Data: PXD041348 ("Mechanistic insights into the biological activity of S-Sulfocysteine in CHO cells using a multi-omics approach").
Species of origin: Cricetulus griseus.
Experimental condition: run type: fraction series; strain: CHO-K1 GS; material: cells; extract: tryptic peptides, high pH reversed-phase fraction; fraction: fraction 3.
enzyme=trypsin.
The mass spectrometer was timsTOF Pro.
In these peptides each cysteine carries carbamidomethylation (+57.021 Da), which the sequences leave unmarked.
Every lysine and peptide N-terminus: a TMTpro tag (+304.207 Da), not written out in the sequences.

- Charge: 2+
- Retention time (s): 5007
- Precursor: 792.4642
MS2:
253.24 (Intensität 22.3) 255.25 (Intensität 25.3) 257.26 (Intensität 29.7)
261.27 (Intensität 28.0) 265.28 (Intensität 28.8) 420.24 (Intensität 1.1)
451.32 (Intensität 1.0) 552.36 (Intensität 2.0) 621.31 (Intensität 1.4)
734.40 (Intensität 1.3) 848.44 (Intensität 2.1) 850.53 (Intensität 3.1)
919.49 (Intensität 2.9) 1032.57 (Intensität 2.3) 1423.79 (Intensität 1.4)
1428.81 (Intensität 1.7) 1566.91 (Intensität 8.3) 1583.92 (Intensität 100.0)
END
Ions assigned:
- 451.32: y1
- 552.36: y2
- 850.53: y5
- 420.24: b1
- 621.31: b3
- 734.40: b4
- 848.44: b5
- 919.49: b6
- 1032.57: b7
- 1583.92: p
Suggested sequence: DSNINALTK
Certainty: 90%
Mods: only the fixed ones | Molecular formula: C56[13C]14H120N14[15N]4O22 | Monoisotopic mass: 1582.9176 Da | Backbone bonds with an ion: 7 of 8 | Observed mass: 1582.914 Da